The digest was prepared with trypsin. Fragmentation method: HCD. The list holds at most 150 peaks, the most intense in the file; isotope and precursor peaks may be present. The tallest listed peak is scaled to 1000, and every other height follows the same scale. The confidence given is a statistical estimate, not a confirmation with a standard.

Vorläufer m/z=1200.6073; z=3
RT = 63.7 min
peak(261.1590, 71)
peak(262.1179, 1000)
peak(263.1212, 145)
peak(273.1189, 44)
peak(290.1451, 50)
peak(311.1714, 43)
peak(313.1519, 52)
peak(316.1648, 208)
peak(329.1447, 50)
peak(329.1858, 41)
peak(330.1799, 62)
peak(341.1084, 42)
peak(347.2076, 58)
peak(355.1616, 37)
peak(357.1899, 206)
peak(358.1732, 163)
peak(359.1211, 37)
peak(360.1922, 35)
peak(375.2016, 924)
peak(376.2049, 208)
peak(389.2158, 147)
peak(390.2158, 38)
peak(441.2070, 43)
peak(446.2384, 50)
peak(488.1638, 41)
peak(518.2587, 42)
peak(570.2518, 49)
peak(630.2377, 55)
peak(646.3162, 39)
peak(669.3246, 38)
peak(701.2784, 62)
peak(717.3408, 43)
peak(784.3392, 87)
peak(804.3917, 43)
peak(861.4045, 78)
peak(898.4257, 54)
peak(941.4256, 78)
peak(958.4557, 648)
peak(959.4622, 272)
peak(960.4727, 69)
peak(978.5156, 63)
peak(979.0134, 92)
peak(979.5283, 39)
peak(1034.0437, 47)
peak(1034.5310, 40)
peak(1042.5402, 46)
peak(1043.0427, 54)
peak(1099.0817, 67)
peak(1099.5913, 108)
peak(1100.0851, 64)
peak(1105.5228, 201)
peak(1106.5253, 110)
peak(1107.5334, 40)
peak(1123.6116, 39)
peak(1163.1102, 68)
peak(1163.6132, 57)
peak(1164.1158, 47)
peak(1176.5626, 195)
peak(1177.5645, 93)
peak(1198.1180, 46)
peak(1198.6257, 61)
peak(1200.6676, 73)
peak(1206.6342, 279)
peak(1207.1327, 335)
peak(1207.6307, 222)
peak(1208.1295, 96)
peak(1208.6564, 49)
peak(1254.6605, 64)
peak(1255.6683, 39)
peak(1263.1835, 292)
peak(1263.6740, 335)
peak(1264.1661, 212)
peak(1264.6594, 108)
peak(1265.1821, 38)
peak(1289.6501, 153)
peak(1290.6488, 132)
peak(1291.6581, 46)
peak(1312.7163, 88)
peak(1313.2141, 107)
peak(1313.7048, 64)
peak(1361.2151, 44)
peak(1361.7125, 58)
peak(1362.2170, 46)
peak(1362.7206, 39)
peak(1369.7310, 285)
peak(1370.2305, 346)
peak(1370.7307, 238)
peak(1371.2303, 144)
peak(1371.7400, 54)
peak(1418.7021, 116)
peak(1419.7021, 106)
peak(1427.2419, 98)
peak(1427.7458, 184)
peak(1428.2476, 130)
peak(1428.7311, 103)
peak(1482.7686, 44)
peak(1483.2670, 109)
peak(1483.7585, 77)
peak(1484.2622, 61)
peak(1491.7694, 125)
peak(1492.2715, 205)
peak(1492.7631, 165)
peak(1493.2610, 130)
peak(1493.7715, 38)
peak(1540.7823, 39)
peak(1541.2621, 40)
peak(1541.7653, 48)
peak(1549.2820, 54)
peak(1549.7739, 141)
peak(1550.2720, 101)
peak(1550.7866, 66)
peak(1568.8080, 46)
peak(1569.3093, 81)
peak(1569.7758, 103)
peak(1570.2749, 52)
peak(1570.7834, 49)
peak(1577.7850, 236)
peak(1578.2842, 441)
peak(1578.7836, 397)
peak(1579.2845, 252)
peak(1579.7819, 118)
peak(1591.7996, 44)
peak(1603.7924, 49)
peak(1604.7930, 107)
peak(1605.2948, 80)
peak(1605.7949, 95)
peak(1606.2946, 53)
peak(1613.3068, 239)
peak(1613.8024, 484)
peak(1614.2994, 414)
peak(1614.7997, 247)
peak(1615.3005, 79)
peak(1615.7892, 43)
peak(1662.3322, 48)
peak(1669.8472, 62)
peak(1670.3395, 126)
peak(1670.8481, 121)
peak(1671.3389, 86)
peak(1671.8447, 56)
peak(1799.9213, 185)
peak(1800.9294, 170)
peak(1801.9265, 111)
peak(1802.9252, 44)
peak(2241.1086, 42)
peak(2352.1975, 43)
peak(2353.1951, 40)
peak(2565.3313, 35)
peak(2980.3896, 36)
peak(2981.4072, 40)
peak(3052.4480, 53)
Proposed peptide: NFLAGDEDNVISQIQRPVK(cam)ELAFPGSAQEVDR
Confidence: probable, 90%
Precursor mass error: -0.4 ppm
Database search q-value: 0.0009
Neutral mass: 3598.800 Da
Stretches of unproven order: N1-F2, P17-V18, S26-A27, D31-R32
Matched peaks: 261.16 (int FL) | 262.12 (b2) | 263.12 (b2 isotope) | 273.12 (y2-NH3) | 290.15 (y2) | 313.15 (int PGSA) | 316.16 (int AFP) | 329.14 (int DNV) | 341.11 (int EDN-H2O) | 347.21 (a3) | 357.19 (b3-H2O) | 358.17 (b3-NH3) | 359.12 (int EDN) | 375.20 (b3) | 376.20 (b3 isotope) | 389.22 (y3) | 390.22 (y3 isotope) | 441.21 (int PGSAQ) | 446.24 (b4) | 518.26 (y4) | 570.25 (int PGSAQE) | 646.32 (y5) | 804.39 (y7) | 861.40 (y8) | 941.43 (y9-NH3) | 958.46 (y9) | 959.46 (y9 isotope) | 960.47 (y9 2nd isotope) | 978.52 (y17²⁺) | 979.01 (y17²⁺ isotope) | 1034.04 (y18-NH3²⁺) | 1042.54 (y18²⁺) | 1043.04 (y18²⁺ isotope) | 1099.08 (y19²⁺) | 1099.59 (y19²⁺ isotope) | 1100.09 (y19²⁺ 2nd isotope) | 1105.52 (y10) | 1106.53 (y10 isotope) | 1107.53 (y10 2nd isotope) | 1163.11 (y20²⁺) | 1163.61 (y20²⁺ isotope) | 1164.12 (y20²⁺ 2nd isotope) | 1176.56 (y11) | 1177.56 (y11 isotope) | 1206.63 (y21²⁺) | 1207.13 (y21²⁺ isotope) | 1207.63 (y21²⁺ 2nd isotope) | 1208.13 (y21²⁺ 3rd isotope) | 1254.66 (y22-NH3²⁺) | 1263.18 (y22²⁺) | 1289.65 (y12) | 1290.65 (y12 isotope) | 1291.66 (y12 2nd isotope) | 1312.72 (y23²⁺) | 1313.21 (y23²⁺ isotope) | 1313.70 (y23²⁺ 2nd isotope) | 1361.22 (b24-H2O²⁺) | 1361.71 (b24-H2O²⁺ isotope) | 1362.22 (b24-H2O²⁺ 2nd isotope) | 1362.72 (b24-H2O²⁺ 3rd isotope) | 1369.73 (y24²⁺) | 1370.23 (y24²⁺ isotope) | 1370.73 (y24²⁺ 2nd isotope) | 1371.23 (y24²⁺ 3rd isotope) | 1418.70 (y13) | 1419.70 (y13 isotope) | 1427.24 (y25²⁺) | 1427.75 (y25²⁺ isotope) | 1428.25 (y25²⁺ 2nd isotope) | 1482.77 (y26-H2O²⁺) | 1483.27 (y26-NH3²⁺) | 1483.76 (y26-NH3²⁺ isotope) | 1484.26 (y26-NH3²⁺ 2nd isotope) | 1491.77 (y26²⁺) | 1492.27 (y26²⁺ isotope) | 1492.76 (y26²⁺ 2nd isotope) | 1493.26 (y26²⁺ 3rd isotope) | 1549.28 (y27²⁺) | 1549.77 (y27²⁺ isotope) | 1550.27 (y27²⁺ 2nd isotope) | 1550.79 (y27²⁺ 3rd isotope) | 1577.79 (y28²⁺) | 1578.28 (y28²⁺ isotope) | 1578.78 (y28²⁺ 2nd isotope) | 1579.28 (y28²⁺ 3rd isotope) | 1603.79 (y14) | 1604.79 (y29-NH3²⁺) | 1605.29 (y29-NH3²⁺ isotope) | 1605.79 (y29-NH3²⁺ 2nd isotope) | 1606.29 (y29-NH3²⁺ 3rd isotope) | 1613.31 (y29²⁺) | 1613.80 (y29²⁺ isotope) | 1614.30 (y29²⁺ 2nd isotope) | 1614.80 (y29²⁺ 3rd isotope) | 1669.85 (y30²⁺) | 1670.34 (y30²⁺ isotope) | 1670.85 (y30²⁺ 2nd isotope) | 1671.34 (y30²⁺ 3rd isotope) | 1799.92 (y16) | 1800.93 (y16 isotope) | 1801.93 (y16 2nd isotope) | 1802.93 (y16 3rd isotope)